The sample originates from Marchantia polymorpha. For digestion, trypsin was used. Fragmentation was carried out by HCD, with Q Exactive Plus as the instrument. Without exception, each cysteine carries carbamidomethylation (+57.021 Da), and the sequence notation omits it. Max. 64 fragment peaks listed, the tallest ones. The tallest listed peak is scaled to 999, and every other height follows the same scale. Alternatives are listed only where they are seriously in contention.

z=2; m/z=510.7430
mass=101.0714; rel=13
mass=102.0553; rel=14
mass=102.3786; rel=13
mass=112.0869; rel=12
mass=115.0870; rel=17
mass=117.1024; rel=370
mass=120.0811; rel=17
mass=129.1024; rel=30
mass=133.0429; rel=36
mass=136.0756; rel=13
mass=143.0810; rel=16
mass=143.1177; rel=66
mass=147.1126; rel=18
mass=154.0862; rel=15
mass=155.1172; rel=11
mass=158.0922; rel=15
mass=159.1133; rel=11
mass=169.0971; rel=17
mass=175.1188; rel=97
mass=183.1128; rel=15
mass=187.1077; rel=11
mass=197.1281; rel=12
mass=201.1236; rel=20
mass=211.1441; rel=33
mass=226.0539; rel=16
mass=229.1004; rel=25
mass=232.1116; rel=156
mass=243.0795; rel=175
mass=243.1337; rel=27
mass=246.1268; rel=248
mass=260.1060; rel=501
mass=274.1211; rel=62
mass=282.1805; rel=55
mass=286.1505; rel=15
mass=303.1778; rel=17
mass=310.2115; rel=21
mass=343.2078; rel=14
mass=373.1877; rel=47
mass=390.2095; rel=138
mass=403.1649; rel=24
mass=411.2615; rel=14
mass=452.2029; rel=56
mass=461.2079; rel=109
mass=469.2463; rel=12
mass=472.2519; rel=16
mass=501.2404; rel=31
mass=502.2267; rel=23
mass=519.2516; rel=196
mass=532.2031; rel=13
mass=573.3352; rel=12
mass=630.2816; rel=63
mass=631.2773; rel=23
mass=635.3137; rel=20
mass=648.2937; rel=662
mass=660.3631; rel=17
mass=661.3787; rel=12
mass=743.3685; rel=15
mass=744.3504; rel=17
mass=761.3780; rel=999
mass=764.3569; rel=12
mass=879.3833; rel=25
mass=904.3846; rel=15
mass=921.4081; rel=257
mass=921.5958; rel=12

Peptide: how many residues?
It contains 8 residues.

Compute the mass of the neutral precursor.
1019.471 Da; that is (m/z − 1.00728) times 2.

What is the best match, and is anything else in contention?
VCIEESQR [99%]

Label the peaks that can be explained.
175.1188 (y1), 303.1778 (y2), 390.2095 (y3), 519.2516 (y4), 648.2937 (y5), 761.3780 (y6), 921.4081 (y7), 461.2079 (y7^2+), 260.1060 (b2), 373.1877 (b3), 631.2773 (b5), 158.0922 (y1-NH3), 286.1505 (y2-NH3), 501.2404 (y4-H2O), 630.2816 (y5-H2O), 743.3685 (y6-H2O), 744.3504 (y6-NH3), 904.3846 (y7-NH3), 452.2029 (y7-H2O^2+), 232.1116 (a2), 243.1337 (internal-IE), 246.1268 (internal-CI-CO), 274.1211 (internal-CI), 403.1649 (internal-CIE), 532.2031 (internal-CIEE), 101.0714 (immonium Q), 102.0553 (immonium E), 112.0869 (immonium R-NH3), 133.0429 (immonium C(cam))

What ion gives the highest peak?
m/z 761.3780 is due to y6, that is, the last 6 residues (IEESQR), charge 1+.